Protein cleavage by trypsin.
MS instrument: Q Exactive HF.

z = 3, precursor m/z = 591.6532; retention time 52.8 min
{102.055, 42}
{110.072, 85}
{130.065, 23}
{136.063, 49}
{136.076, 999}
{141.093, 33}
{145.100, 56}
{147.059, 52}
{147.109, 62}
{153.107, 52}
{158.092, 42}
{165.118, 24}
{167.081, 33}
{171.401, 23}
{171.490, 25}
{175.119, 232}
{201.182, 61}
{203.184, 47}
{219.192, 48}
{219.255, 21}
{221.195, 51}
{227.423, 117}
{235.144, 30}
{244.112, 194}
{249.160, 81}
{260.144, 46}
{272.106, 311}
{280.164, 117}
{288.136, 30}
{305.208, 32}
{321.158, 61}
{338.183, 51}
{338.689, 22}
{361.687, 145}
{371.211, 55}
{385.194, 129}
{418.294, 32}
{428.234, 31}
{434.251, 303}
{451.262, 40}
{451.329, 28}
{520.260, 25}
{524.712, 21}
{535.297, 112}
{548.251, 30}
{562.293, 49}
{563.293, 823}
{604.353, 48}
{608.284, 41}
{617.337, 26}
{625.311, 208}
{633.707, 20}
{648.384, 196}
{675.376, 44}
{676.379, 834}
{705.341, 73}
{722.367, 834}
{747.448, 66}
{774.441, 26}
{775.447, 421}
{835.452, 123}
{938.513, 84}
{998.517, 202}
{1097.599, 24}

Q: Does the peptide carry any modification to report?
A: Yes. Modification entry: an iTRAQ 8-plex tag on the N-terminus and propionamide on C8.

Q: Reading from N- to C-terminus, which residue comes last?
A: R, that is, arginine.

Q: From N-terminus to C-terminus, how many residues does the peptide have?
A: Number of residues: 11.

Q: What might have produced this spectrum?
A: (+304.21)-EELVYLPC(+71.04)IYR
Assignment confidence: 90%

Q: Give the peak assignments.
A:
Imm-E: 102.055
Imm-Y: 136.076
y1-NH3: 158.092
y1: 175.119
int. PC(+71.04)-CO: 244.112
int. C(+71.04)I-CO: 260.144
int. PC(+71.04): 272.106
int. C(+71.04)I: 288.136
y2-NH3: 321.158
y2: 338.183
y5^2: 361.687
b1: 434.251
y3: 451.262
a2: 535.297
int. YLPC(+71.04): 548.251
b2: 563.293
y4-NH3: 608.284
y4: 625.311
a3: 648.384
b3: 676.379
y5-NH3: 705.341
y5: 722.367
b4: 775.447
y6: 835.452
b5: 938.513
y7: 998.517
y8: 1097.599

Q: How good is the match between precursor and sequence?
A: Error -6.1 ppm vs. calculated m/z 591.6568.

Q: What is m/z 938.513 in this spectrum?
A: At m/z 938.513 the ion is b5, which denotes the first 5 residues (EELVY), charge 1+.

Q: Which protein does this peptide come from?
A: Methanethiol oxidase (A0A8C2QRU5), residues 118 to 128 (other genes whose proteins hold it: 4).